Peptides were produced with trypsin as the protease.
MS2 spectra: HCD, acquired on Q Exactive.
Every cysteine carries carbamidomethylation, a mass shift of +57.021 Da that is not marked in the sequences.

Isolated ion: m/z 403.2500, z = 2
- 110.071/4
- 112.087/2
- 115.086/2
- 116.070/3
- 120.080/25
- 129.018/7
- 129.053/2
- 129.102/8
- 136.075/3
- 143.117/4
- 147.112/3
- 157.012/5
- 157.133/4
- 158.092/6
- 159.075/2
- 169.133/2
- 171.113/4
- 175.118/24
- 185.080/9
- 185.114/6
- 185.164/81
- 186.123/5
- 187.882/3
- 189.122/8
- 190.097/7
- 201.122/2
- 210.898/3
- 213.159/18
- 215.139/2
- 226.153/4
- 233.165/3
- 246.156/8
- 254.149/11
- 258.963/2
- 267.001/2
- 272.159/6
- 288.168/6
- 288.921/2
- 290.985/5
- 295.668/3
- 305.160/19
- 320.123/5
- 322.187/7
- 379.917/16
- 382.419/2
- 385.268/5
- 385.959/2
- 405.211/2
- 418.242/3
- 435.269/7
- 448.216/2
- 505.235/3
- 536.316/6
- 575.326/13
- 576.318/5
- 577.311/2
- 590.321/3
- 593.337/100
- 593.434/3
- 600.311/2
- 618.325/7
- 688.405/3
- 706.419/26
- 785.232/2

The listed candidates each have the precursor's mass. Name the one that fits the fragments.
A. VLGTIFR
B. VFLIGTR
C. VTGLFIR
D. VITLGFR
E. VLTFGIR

A, VLGTIFR.

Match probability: 99%
Annotation:
- y(1), 175.118
- y(2), 322.187
- y(3), 435.269
- y(4), 536.316
- y(5), 593.337
- y(6), 706.419
- b(2), 213.159
- y(1)-NH3, 158.092
- y(2)-NH3, 305.160
- y(3)-NH3, 418.242
- y(5)-H2O, 575.326
- y(5)-H2O^2, 288.168
- y(6)-H2O, 688.405
- a(2), 185.164
- int. LG-CO, 143.117
- int. GT, 159.075
- int. LG, 171.113
- int. TI, 215.139
- int. LGT-H2O, 254.149
- int. LGT, 272.159
- Imm-R-NH3, 112.087
- Imm-F, 120.080